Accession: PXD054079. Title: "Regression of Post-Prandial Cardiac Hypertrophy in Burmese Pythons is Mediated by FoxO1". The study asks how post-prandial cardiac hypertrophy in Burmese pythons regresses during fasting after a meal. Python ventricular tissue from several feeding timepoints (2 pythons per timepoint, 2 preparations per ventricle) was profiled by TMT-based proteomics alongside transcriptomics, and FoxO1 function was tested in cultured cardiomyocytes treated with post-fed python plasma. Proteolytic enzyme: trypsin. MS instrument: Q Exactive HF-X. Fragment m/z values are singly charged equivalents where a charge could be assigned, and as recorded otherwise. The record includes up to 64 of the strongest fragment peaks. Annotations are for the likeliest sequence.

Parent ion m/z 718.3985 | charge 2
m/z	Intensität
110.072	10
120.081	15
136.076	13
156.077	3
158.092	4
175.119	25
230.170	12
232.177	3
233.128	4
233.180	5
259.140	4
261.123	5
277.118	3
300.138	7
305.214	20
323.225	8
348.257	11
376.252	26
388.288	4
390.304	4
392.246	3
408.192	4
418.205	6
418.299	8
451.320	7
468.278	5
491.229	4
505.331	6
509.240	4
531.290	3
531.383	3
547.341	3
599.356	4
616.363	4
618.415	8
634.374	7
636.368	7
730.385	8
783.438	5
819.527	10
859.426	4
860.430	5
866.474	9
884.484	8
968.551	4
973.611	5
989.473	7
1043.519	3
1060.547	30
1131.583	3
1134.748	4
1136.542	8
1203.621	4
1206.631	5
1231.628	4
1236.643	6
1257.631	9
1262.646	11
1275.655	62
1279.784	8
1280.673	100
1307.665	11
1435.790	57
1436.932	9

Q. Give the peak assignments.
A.
ion	m/z
y1 +R	175.119
y8	1060.547
b1 +(tmtpro)-A	376.252
b3 +PY	636.368
b4 +F	783.438
b5 +T	884.484
y1-NH3	158.092
y2-NH3	259.140
y8-NH3	1043.519
b5-H2O	866.474
a1	348.257
precursor	1435.790
int(PYF)	408.192
int(PYFT)	509.240
F immonium	120.081
Y immonium	136.076
intact tag	305.214

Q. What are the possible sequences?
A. (tmtpro)-APYFTYLTR - 0.99

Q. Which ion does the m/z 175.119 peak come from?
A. m/z 175.119 is y1: the last residue (R), charge 1+.

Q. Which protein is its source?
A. GTPase-activating protein and VPS9 domain-containing protein 1 (GAPVD1, A0A9F5IJP3), residues 1208 to 1216.

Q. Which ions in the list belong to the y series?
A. y1 and y8.

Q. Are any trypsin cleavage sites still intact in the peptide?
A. No, none.